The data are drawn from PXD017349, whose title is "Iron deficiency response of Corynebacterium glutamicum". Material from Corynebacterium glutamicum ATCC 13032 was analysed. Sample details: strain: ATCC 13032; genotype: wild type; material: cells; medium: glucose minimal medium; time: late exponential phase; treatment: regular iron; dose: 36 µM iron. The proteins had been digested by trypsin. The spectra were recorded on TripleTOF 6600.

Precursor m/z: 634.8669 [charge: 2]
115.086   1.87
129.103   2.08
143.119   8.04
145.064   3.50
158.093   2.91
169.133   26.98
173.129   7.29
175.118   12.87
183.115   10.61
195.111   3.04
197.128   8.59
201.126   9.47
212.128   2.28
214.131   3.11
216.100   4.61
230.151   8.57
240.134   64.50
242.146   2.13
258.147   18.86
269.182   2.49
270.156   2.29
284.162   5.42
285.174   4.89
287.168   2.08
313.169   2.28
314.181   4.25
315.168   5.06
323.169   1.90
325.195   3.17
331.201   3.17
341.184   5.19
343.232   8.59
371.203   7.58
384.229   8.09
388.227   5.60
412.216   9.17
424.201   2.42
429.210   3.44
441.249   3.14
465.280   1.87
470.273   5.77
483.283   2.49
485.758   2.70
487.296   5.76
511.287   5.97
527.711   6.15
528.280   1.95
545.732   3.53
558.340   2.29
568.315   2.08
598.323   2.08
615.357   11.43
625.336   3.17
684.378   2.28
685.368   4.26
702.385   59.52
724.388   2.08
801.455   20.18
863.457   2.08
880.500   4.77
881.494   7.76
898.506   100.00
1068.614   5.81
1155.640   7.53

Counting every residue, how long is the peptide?
The peptide is 14 residues long.

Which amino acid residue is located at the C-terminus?
That is arginine (R).

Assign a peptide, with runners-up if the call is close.
1. ISGLPVSGAVGGVR, 99%

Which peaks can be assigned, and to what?
| m/z | ion |
|---|---|
| 158.093 | y1-NH3+ |
| 169.133 | internal-PV-CO |
| 173.129 | a2+ |
| 175.118 | y1+ |
| 183.115 | b2-H2O+ |
| 197.128 | internal-PV |
| 201.126 | b2+ |
| 230.151 | a3+ |
| 240.134 | b3-H2O+ |
| 258.147 | b3+ |
| 284.162 | internal-PVS |
| 314.181 | y3-NH3+ |
| 371.203 | y4-NH3+ |
| 388.227 | y4+ |
| 412.216 | internal-PVSGA |
| 441.249 | y10-NH3++ |
| 470.273 | y5-NH3+ |
| 487.296 | y5+ |
| 511.287 | internal-PVSGAV |
| 558.340 | y6+ |
| 598.323 | y7-NH3+ |
| 615.357 | y7+ |
| 684.378 | y8-H2O+ |
| 685.368 | y8-NH3+ |
| 702.385 | y8+ |
| 801.455 | y9+ |
| 880.500 | y10-H2O+ |
| 881.494 | b10+ |
| 898.506 | y10+ |
| 1068.614 | y12+ |
| 1155.640 | y13+ |

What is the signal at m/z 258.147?
m/z 258.147, ion b3+, the first 3 residues (ISG), charge 1+.

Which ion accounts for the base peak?
The annotation at m/z 898.506 is y10+, which stands for the last 10 residues (PVSGAVGGVR), charge 1+.

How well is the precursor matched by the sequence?
Theoretical m/z 634.8697; mass error -4.4 ppm.